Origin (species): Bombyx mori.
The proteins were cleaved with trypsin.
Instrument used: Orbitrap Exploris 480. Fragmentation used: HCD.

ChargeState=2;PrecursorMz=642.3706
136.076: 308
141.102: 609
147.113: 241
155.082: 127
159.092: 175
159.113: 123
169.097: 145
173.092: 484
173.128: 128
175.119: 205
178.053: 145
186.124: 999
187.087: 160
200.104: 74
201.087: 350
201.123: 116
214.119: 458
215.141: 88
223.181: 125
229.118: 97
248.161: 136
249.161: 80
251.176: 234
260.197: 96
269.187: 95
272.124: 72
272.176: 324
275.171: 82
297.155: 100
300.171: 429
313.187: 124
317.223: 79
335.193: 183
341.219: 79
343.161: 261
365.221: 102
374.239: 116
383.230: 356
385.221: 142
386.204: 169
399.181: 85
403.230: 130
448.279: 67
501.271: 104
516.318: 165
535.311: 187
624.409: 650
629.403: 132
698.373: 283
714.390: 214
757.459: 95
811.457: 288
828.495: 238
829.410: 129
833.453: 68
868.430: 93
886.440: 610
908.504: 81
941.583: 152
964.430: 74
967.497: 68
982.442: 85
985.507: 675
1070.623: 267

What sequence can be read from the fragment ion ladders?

Precursor (2+) at m/z 642.3706: neutral mass 1282.727 Da.

y fragments, read from the C-terminus, starting with one water and one proton (19.018):
y1 147.113: +128.095 = K
y2 275.171: +128.058 = Q
y3 403.230: +128.059 = Q
y4 516.318: +113.088 = L/I
y5 629.403: +113.085 = L/I
y6 757.459: +128.056 = Q
y7 828.495: +71.036 = A
y8 941.583: +113.088 = L/I
y9 1070.623: +129.040 = E
Gap between the last y ion and the whole peptide (MH+): 213.11 = tentatively G + R, or N + V, order unknown

b series, N-terminal end first, starting from the mass of a proton (1.007):
b2 214.119: +213.112 = tentatively G + R, or N + V, order unknown
b3 343.161: +129.042 = E

Result: [213.112]ELAQLLQQK, incomplete where a mass is shown. Each L may be isoleucine.

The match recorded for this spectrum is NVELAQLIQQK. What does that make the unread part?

Gap 213.112 -> NV (213.111)
Whole peptide: calculated 1282.725 Da, measured 1282.727.

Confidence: 0.99
Fragment annotation: [(186.124, "a2+"), (214.119, "b2+"), (1070.623, "y9+"), (343.161, "b3+"), (147.113, "y1+"), (828.495, "y7+"), (386.204, "y3-NH3+"), (516.318, "y4+"), (941.583, "y8+"), (385.221, "y3-H2O+"), (629.403, "y5+"), (403.230, "y3+"), (313.187, "internal LAQ"), (757.459, "y6+"), (275.171, "y2+")]